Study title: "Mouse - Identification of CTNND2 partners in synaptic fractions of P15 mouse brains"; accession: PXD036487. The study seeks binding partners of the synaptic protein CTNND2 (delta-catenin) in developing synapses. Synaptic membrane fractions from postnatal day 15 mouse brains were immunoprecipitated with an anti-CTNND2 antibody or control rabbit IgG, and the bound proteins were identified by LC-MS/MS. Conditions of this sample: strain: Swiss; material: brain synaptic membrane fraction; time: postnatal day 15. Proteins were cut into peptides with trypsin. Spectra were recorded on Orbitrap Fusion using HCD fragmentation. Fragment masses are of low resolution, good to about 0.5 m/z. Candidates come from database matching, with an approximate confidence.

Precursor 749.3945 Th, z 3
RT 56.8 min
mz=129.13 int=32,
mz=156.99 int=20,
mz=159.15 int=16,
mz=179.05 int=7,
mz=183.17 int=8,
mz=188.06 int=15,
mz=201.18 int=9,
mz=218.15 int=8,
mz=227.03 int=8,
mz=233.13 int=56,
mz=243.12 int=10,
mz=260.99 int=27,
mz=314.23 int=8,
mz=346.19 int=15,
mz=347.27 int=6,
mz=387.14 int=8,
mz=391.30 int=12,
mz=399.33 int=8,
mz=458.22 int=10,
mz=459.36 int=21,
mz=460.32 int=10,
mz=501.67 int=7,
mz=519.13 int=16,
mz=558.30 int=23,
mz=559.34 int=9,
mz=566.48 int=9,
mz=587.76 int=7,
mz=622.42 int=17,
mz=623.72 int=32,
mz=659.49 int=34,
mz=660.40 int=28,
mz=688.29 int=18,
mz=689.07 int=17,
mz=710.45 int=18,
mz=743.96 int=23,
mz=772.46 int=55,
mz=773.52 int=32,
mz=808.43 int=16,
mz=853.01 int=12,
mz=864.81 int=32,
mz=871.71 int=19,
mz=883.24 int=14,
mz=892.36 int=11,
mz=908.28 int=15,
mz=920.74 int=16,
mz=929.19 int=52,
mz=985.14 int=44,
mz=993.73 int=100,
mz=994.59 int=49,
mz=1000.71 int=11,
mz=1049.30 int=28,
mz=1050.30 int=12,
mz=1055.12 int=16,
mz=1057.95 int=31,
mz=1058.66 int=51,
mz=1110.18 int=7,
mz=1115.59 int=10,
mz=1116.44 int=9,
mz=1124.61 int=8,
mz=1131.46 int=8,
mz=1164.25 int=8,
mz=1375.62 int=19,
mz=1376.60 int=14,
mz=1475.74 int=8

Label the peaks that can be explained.
y2 (218.15) | y3 (346.19) | y4 (459.36) | y6 (659.49) | y7 (772.46) | y7 2+ (387.14) | y8 (871.71) | y9 (1000.71) | y10 (1115.59) | y14 2+ (808.43) | y15 2+ (864.81) | y16 2+ (929.19) | y17 2+ (993.73) | y18 2+ (1057.95) | b2 (260.99) | b4 (519.13) | b9 (1131.46) | b9 2+ (566.48) | b10 2+ (623.72) | b11 (1375.62) | b11 2+ (688.29) | y1-H2O (129.13) | y2-NH3 (201.18) | y18-H2O 2+ (1049.30) | b2-H2O (243.12) | a2 (233.13) | y5 or y10 2+ (558.30) | y7 iso1 (773.52) | y10 iso1 (1116.44) | b11 iso1 (1376.60)

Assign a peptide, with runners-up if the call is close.
MEEEIRQQSDEVLTVIKAK - 0.99

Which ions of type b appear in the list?
b2, b4, b9, b10 and b11.

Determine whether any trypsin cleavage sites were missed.
2, namely after R6 and K17.